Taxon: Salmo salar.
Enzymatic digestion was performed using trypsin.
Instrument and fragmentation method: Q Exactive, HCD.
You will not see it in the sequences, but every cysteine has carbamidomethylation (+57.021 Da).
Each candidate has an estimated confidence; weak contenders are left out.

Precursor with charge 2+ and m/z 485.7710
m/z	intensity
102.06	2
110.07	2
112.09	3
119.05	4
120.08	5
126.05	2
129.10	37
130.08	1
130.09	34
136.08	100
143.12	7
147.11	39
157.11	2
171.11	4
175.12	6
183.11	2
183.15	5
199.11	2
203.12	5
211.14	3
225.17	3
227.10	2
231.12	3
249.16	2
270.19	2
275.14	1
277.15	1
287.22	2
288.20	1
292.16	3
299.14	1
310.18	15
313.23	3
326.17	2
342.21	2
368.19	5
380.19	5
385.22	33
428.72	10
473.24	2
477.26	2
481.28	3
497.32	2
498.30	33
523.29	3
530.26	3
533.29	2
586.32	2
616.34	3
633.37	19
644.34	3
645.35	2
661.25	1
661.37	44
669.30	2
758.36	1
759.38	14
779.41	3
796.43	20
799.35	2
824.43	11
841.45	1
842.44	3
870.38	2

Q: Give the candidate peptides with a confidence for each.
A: RLDLYYK
Confidence in the match: very high, 99%
Other possibilities: nothing close

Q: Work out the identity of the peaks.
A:
mz,ion
136.08,Y immonium
661.37,b5
147.11,y1
129.10,y1-18
130.09,y1-17
498.30,b4
385.22,b3
796.43,a6
633.37,a5
310.18,y2
824.43,b6
368.19,b3-17
292.16,y2-18
644.34,b5-17
112.09,R-17 immonium
481.28,b4-17
473.24,y3
249.16,internal LY-28
477.26,p-17^2
586.32,y4
270.19,b2
277.15,internal LY

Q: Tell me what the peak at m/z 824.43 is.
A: The identity of the m/z 824.43 peak is b6: the first 6 residues (RLDLYY), charge 1+.

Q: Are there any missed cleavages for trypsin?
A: 1: after R1.

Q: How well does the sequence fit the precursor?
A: The calculated m/z comes out at 485.7715, for an error of -0.9 ppm.